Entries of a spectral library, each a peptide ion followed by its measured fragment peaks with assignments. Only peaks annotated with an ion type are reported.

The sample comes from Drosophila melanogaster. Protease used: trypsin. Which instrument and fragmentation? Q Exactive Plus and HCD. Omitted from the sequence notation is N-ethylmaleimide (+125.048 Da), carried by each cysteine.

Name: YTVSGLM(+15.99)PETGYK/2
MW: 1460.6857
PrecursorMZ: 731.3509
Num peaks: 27
102.055 17 imm. E
129.102 32 y1-H2O
130.086 17 y1-NH3
136.076 79 imm. Y
147.113 37 y1
169.097 12 int. VS-H2O
173.129 14 int. TV-CO
183.113 17 int. TV-H2O
187.108 15 int. VS
201.124 64 int. TV
237.124 55 a2
244.129 18 int. VSG
247.108 88 b2-H2O
265.118 52 b2
346.176 40 b3-H2O
468.244 16 y4
549.760 13 y10²⁺
694.341 100 y6
777.377 13 y7-CH4SO
841.376 33 y7
947.484 26 y9-CH4SO
954.459 16 y8
1011.482 57 y9
1034.514 42 y10-CH4SO
1098.515 93 y10
1133.586 17 y11-CH4SO
1197.583 41 y11
Probability correct: 0.99

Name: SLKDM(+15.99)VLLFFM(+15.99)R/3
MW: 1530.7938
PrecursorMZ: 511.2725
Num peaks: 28
120.081 72 imm. F
173.129 30 a2
175.119 17 y1
201.124 10 b2
296.144 14 b5²⁺
305.128 6 y2-NH3
308.650 13 y4²⁺
322.155 9 y2
345.679 12 b6²⁺
362.137 11 int. DM(+15.99)V
405.224 31 y3-CH4SO
426.235 6 b4-H2O
444.246 9 b4
469.223 47 y3
475.222 7 int. DM(+15.99)VL
490.234 19 int. KDM(+15.99)V
552.293 82 y4-CH4SO
591.281 41 b5
616.292 82 y4
626.351 15 b6-CH4SO
662.355 13 a6
665.377 100 y5-CH4SO
690.349 87 b6
729.376 64 y5
739.435 7 b7-CH4SO
778.460 10 y6-CH4SO
803.435 24 b7
842.458 8 y6
Probability correct: 0.99